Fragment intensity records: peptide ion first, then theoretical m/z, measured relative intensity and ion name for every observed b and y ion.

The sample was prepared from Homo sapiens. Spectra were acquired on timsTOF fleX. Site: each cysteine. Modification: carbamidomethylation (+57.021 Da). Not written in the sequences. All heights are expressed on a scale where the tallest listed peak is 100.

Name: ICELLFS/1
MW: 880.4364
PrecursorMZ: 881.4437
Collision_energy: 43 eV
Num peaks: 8
274.122 57 b2
403.165 99 b3
479.286 27 y4
516.249 93 b4
608.329 43 y5
629.333 100 b5
768.360 23 y6
776.401 50 b6

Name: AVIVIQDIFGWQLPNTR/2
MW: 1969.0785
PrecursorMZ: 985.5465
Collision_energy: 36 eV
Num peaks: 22
276.167 21 y2
284.197 48 b3
383.265 36 b4
487.262 100 y4
496.349 25 b5
600.346 54 y5
624.408 19 b6
728.405 50 y6
739.435 23 b7
852.519 21 b8
914.484 23 y7
971.506 15 y8
999.587 34 b9
1056.609 4 b10
1118.574 20 y9
1231.658 11 y10
1242.688 22 b11
1370.747 15 b12
1474.744 15 y12
1483.831 10 b13
1580.884 15 b14
1587.828 11 y13

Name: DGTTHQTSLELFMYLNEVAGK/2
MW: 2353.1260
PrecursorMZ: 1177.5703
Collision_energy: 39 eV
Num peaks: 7
374.240 39 y4
503.282 100 y5
640.269 60 b6
741.316 64 b7
893.473 28 y8
1070.475 44 b10
1284.666 58 y11